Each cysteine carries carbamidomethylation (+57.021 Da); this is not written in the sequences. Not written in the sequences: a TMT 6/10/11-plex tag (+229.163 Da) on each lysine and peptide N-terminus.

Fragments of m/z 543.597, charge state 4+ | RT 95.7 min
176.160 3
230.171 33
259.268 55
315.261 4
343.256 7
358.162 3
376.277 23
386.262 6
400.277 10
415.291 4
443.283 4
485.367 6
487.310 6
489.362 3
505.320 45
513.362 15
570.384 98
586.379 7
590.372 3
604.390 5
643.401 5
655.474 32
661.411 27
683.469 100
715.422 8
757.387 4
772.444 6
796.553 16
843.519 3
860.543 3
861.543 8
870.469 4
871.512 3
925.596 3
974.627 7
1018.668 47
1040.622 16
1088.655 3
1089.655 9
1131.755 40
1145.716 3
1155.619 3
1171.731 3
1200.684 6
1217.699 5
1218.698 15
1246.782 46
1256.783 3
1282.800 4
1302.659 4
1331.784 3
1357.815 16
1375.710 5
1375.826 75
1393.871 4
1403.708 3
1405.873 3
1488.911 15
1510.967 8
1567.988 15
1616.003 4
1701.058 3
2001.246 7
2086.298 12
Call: LGLGLIEDIKGVEK
Confidence: confident, 99%
Runners-up: none
Modified residues: only the fixed ones
Molecular formula: C91[13C]12H178N19[15N]3O27
Matched intensity: 77%
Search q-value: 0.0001
Peak annotations: 683.47 -> b5, 570.38 -> b4, 1375.83 -> y8, 1018.67 -> y5, 1246.78 -> y7, 505.32 -> y2, 1131.76 -> y6, 230.17 -> whole tag, 655.47 -> a5, 661.41 -> y4, 376.28 -> y1, 1040.62 -> b8, 796.55 -> b6, 1357.82 -> y8-H2O, 1488.91 -> y9, 513.36 -> b3, 1567.99 -> b11, 400.28 -> b2, 715.42 -> internal-EDIK, 1510.97 -> b10, 343.26 -> b1, 586.38 -> y3-H2O, 487.31 -> y2-H2O, 485.37 -> a3, 643.40 -> y4-H2O, 604.39 -> y3, 315.26 -> a1, 415.29 -> internal-KG, 358.16 -> internal-IED, 925.60 -> b7

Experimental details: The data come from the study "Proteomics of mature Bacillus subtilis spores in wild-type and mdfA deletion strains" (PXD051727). The sample was prepared from Bacillus subtilis PY79. Recorded for this sample: strain: PY79; material: mature spores; extract: high pH reversed-phase peptide fraction; fraction: 6. Protein cleavage by trypsin. Which instrument? Orbitrap Fusion.